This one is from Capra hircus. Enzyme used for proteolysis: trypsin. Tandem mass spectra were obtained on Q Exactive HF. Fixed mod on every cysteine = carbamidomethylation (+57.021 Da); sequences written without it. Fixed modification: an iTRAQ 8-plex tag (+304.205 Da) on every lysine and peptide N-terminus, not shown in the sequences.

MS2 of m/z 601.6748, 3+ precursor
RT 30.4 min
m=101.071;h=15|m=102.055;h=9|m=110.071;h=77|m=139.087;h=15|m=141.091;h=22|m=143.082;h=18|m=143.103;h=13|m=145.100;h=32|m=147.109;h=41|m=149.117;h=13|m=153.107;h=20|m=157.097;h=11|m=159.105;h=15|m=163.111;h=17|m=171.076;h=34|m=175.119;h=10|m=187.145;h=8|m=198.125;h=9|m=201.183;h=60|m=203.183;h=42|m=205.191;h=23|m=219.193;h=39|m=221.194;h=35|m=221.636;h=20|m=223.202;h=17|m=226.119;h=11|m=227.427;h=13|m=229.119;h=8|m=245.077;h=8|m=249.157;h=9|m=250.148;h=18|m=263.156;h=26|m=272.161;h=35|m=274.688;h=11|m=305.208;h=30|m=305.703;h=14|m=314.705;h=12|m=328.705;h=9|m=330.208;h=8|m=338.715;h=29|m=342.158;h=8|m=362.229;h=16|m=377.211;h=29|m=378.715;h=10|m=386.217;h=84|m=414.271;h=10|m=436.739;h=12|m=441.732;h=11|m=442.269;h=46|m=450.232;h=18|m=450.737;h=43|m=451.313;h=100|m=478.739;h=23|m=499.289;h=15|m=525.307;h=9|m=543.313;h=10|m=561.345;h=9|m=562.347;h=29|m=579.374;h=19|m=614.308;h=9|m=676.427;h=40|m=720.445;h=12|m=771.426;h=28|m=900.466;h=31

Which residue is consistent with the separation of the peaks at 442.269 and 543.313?
With a residue mass of 101.048, threonine (T) matches the gap of 101.044.

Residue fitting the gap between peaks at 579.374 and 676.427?
Subtraction gives 97.053, which matches the residue mass of proline (P) (97.053).

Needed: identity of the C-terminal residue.
Lysine, symbol K.

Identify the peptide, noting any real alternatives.
* HTLDELNPQK, 99%

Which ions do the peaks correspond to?
101.071 (Q immonium); 102.055 (E immonium); 110.071 (H immonium); 221.636 (b1(2+)); 226.119 (int(PQ)); 245.077 (int(DE)); 263.156 (b2-18(2+)); 272.161 (b2(2+)); 328.705 (b3(2+)); 330.208 (y3-17(2+)); 338.715 (y3(2+)); 377.211 (b4-18(2+)); 386.217 (b4(2+)); 414.271 (a1); 441.732 (b5-18(2+)); 442.269 (b1); 450.737 (b5(2+)); 451.313 (y1); 525.307 (b2-18); 543.313 (b2); 562.347 (y2-17); 579.374 (y2); 676.427 (y3); 771.426 (b4); 900.466 (b5)

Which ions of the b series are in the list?
b1, b2, b3, b4 and b5.

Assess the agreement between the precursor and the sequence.
Calculated m/z: 601.6789; error: -6.8 ppm.

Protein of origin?
5'-AMP-activated protein kinase catalytic subunit alpha-1 (PRKAA1, A0A452F0I9), residues 387 to 396 (other genes whose proteins hold it: 2).